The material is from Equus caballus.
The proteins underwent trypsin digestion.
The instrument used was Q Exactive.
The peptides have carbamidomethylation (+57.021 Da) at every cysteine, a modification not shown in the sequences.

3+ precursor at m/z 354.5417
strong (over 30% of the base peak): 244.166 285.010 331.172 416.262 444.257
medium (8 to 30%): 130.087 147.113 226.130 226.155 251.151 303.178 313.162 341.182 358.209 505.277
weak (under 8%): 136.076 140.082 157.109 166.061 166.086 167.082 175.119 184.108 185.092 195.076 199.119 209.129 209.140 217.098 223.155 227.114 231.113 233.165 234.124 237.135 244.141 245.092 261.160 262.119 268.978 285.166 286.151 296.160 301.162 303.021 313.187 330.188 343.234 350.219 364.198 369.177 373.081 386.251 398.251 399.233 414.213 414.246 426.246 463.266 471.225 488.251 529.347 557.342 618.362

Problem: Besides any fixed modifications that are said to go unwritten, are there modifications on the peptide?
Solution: Modifications to report: none.

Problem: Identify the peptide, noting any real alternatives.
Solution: RSSLLFNPK
Chance of being right: 0.99

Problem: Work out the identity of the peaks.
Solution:
y(1)-NH3	130.087
y(1)	147.113
b(2)-H2O	226.130
y(2)-H2O	226.155
b(2)-NH3	227.114
int(LF-CO)	233.165
int(FN-CO)	234.124
b(2)	244.141
y(2)	244.166
int(LF)	261.160
int(FN)	262.119
a(3)	303.178
b(3)-H2O	313.162
b(3)	331.172
y(3)-NH3	341.182
y(3)	358.209
a(4)	416.262
b(4)-H2O	426.246
b(4)	444.257
y(4)-NH3	488.251
y(4)	505.277
a(5)	529.347
b(5)	557.342
y(5)	618.362

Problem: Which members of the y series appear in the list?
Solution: y1, y2, y3, y4 and y5.

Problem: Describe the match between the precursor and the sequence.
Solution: The m/z calculates to 354.5416, so the error is +0.3 ppm.

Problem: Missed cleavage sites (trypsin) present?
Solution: Missed sites: 1, after R1.

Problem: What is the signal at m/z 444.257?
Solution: m/z 444.257 is assigned as b(4), that is, the first 4 residues (RSSL), charge 1+.